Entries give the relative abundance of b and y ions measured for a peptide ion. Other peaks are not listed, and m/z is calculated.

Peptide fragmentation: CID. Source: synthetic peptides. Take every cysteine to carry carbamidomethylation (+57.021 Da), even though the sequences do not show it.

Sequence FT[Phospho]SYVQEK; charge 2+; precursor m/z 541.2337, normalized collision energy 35
276.155 15 y_2
329.090 35 b_2
404.214 40 y_3
416.122 4 b_3
503.282 31 y_4
579.185 10 b_4
666.346 34 y_5
678.253 5 b_5
753.378 100 y_6
806.312 7 b_6
934.392 17 y_7
935.355 10 b_7

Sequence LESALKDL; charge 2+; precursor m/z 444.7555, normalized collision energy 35
243.134 47 b_2
247.129 9 y_2
330.166 5 b_3
375.224 8 y_3
379.208 3 b_7++
388.213 2 y_7++
401.203 2 b_4
488.308 8 y_4
514.287 6 b_5
559.345 9 y_5
642.382 7 b_6
646.377 100 y_6
757.409 8 b_7
775.420 5 y_7

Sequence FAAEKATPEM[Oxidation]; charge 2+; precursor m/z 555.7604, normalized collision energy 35
166.053 3 y_1
219.113 18 b_2
290.150 4 b_3
295.096 1 y_2
392.149 100 y_3
408.716 1 b_8++
411.189 1 y_7++
419.193 6 b_4
446.708 9 y_8++
473.237 3 b_9++
482.226 4 y_9++
493.196 13 y_4
547.287 58 b_5
618.325 12 b_6
692.328 9 y_6
719.372 96 b_7
816.425 2 b_8
821.371 11 y_7
892.408 58 y_8
945.468 13 b_9
963.445 3 y_9

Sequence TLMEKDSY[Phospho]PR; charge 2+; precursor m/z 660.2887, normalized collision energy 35
215.139 9 b_2
272.172 16 y_2
346.180 4 b_3
423.181 13 y_6++
475.222 8 b_4
487.703 6 y_7++
515.201 8 y_3
553.223 100 y_8++
573.233 1 b_9++
602.233 60 y_4
603.317 18 b_5
609.765 14 y_9++
717.260 55 y_5
718.344 37 b_6
805.376 4 b_7
845.355 34 y_6
974.398 15 y_7
1048.406 10 b_8
1105.438 23 y_8

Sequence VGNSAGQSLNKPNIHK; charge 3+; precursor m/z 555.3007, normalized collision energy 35
271.140 5 b_3
358.172 5 b_4
425.748 2 y_7++
429.209 6 b_5
482.290 2 y_8++
525.806 7 y_9++
589.836 5 y_10++
608.352 6 y_5
618.346 55 y_11++
653.865 45 y_12++
690.865 1 b_14++
697.381 61 y_13++
736.446 3 y_6
754.402 47 y_14++
759.395 11 b_15++
782.913 100 y_15++
850.489 1 y_7

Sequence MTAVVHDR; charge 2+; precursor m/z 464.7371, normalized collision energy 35
175.119 9 y_1
233.095 14 b_2
263.640 6 y_4++
290.146 10 y_2
304.133 16 b_3
313.174 5 y_5++
348.693 62 y_6++
399.217 35 y_7++
403.201 21 b_4
427.205 47 y_3
502.269 6 b_5
526.273 100 y_4
625.342 40 y_5
639.328 7 b_6
696.379 67 y_6
754.355 12 b_7
797.426 20 y_7

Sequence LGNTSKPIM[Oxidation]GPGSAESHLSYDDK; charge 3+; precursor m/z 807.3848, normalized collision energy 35
262.140 12 y_2
377.167 5 y_3
386.203 5 b_4
439.206 6 y_7++
473.235 3 b_5
482.722 3 y_8++
540.230 8 y_4
547.243 3 y_9++
582.762 6 y_10++
585.303 2 b_12++
601.330 9 b_6
626.278 6 y_11++
627.262 25 y_5
628.819 20 b_13++
698.383 5 b_7
703.315 14 y_13++
728.859 5 b_15++
731.826 20 y_14++
740.346 17 y_6
772.375 9 b_16++
811.467 5 b_8
840.904 9 b_17++
877.405 12 y_7
897.446 28 b_18++
910.412 62 y_17++
940.962 9 b_19++
958.503 8 b_9
964.437 15 y_8
974.459 17 y_18++
1015.524 9 b_10
1017.975 28 y_19++
1068.499 12 y_20++
1080.007 100 b_21++
1093.480 12 y_9
1125.521 8 y_21++
1137.521 29 b_22++
1154.031 6 y_22++
1164.517 12 y_10
1251.549 5 y_11
1308.570 3 y_12
1405.623 5 y_13
1456.710 5 b_15
1462.645 5 y_14

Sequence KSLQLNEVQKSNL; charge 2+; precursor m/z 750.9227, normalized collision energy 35
246.145 9 y_2
329.218 4 b_3
333.177 1 y_3
342.706 3 b_6++
407.227 2 b_7++
409.224 1 y_7++
457.277 6 b_4
461.272 21 y_4
466.246 22 y_8++
520.790 3 b_9++
522.788 4 y_9++
570.361 18 b_5
584.838 9 b_10++
586.817 3 y_10++
589.330 20 y_5
628.354 51 b_11++
643.359 11 y_11++
684.404 41 b_6
685.375 100 b_12++
686.875 32 y_12++
688.399 21 y_6
813.446 15 b_7
817.441 6 y_7
912.515 38 b_8
931.484 17 y_8
1040.573 58 b_9
1044.568 17 y_9
1168.668 26 b_10
1172.627 6 y_10
1255.700 20 b_11
1285.711 5 y_11
1372.743 11 y_12

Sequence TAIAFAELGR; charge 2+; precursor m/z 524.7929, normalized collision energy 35
173.092 13 b_2
175.119 3 y_1
232.140 17 y_2
286.176 33 b_3
345.224 16 y_3
346.690 4 y_6++
357.213 28 b_4
438.751 67 y_8++
474.267 36 y_4
504.282 27 b_5
545.304 62 y_5
575.319 17 b_6
692.373 100 y_6
704.361 10 b_7
763.410 99 y_7
817.445 15 b_8
874.467 6 b_9
876.494 43 y_8

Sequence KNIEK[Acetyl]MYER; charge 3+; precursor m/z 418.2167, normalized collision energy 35
175.119 5 y_1
234.116 12 y_3++
243.145 1 b_2
299.636 12 y_4++
304.162 26 y_2
328.192 73 b_5++
384.689 30 y_5++
393.713 20 b_6++
449.210 7 y_6++
467.225 100 y_3
475.244 18 b_7++
485.272 11 b_4
505.752 2 y_7++
539.766 3 b_8++
562.774 2 y_8++
598.265 44 y_4
655.377 37 b_5
768.371 2 y_5
786.418 10 b_6

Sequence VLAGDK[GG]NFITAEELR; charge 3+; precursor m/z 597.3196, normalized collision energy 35
213.160 8 b_2
284.197 2 b_3
288.203 2 y_2
359.690 5 y_6++
416.232 3 y_7++
417.246 4 y_3
456.245 3 b_5
480.251 6 b_8++
536.793 26 b_9++
546.288 14 y_4
587.317 8 b_10++
617.325 15 y_5
622.835 4 b_11++
667.857 2 y_10++
687.357 3 b_12++
698.383 1 b_6
718.373 46 y_6
725.370 2 y_11++
751.878 2 b_13++
753.881 10 y_12++
789.400 100 y_13++
808.420 1 b_14++
812.426 1 b_7
831.457 5 y_7
845.942 3 y_14++
959.495 6 b_8
1072.579 3 b_9

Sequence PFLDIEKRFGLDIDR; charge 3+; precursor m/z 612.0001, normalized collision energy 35
175.119 2 y_1
245.128 10 b_2
358.213 4 b_3
403.230 11 y_3
473.239 10 b_4
496.270 5 y_8++
500.285 3 b_8++
518.257 1 y_4
560.317 31 y_9++
573.819 2 b_9++
586.324 3 b_5
602.330 6 b_10++
624.838 4 y_10++
658.872 1 b_11++
681.380 32 y_11++
688.362 2 y_6
715.366 5 b_6
716.385 14 b_12++
738.894 45 y_12++
795.436 100 y_13++
830.441 19 b_14++
835.431 3 y_7
843.461 1 b_7
868.970 39 y_14++

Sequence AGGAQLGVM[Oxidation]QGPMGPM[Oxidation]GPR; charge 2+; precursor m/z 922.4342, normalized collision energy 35
272.172 2 y_2
329.193 11 y_3
385.183 6 b_5
476.229 2 y_4
498.267 21 b_6
555.289 6 b_7
573.281 30 y_5
595.759 2 y_11++
630.303 84 y_6
645.294 1 y_12++
654.357 25 b_8
673.804 3 y_13++
730.346 21 y_14++
761.343 4 y_7
794.376 21 y_15++
801.392 23 b_9
829.894 6 y_16++
858.396 100 y_8
886.916 10 y_18++
915.418 40 y_9
929.451 4 b_10
986.472 25 b_11
1043.476 44 y_10
1083.525 1 b_12
1190.511 86 y_11
1214.566 46 b_13
1271.587 17 b_14
1289.580 19 y_12
1346.601 92 y_13
1368.640 1 b_15
1459.685 27 y_14
1515.675 11 b_16
1572.697 4 b_17
1669.750 2 b_18

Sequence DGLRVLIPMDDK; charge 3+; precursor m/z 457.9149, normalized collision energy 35
262.140 4 y_2
303.134 97 y_5++
327.700 15 b_6++
359.676 5 y_6++
384.242 100 b_7++
432.769 2 b_8++
508.207 2 y_4
541.309 1 b_5
543.802 3 y_9++
555.802 2 b_10++
600.344 2 y_10++
605.260 83 y_5
628.855 1 y_11++
654.393 24 b_6
718.344 4 y_6
767.477 38 b_7